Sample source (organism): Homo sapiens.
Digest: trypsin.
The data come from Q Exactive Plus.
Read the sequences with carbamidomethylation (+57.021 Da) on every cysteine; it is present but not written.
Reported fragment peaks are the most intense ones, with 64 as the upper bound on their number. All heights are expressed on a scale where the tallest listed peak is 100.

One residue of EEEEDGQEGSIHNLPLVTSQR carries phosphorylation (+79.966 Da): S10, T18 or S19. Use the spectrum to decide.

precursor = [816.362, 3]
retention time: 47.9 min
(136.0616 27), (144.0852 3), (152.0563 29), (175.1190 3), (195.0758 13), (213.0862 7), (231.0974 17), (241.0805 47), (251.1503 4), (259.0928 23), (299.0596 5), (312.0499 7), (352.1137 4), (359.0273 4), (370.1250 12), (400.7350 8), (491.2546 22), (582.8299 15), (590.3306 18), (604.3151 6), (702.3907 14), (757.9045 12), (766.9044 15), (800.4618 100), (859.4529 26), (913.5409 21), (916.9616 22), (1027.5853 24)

Site assignment: S10 (EEEEDGQEGS[+79.9663]IHNLPLVTSQR). Modification at S10 explains y4 at 491.2546, y7 at 800.4618 and y9 at 1027.5853; modification at T18 does not. ion(s): y4 at 491.2546, y7 at 800.4618 and y9 at 1027.5853 | fits: S10 | does not fit: S19.

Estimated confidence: 0.99
Matched peaks: 175.1190 y1, 491.2546 y4, 590.3306 y5, 800.4618 y7, 400.7350 y7^2, 913.5409 y8, 1027.5853 y9, 582.8299 y10^2, 259.0928 b2, 702.3907 y13-H3PO4^2, 766.9044 y14-H3PO4^2, 859.4529 y16-H3PO4^2, 916.9616 y17-H3PO4^2, 241.0805 b2-H2O, 370.1250 b3-H2O, 231.0974 a2, 251.1503 IH internal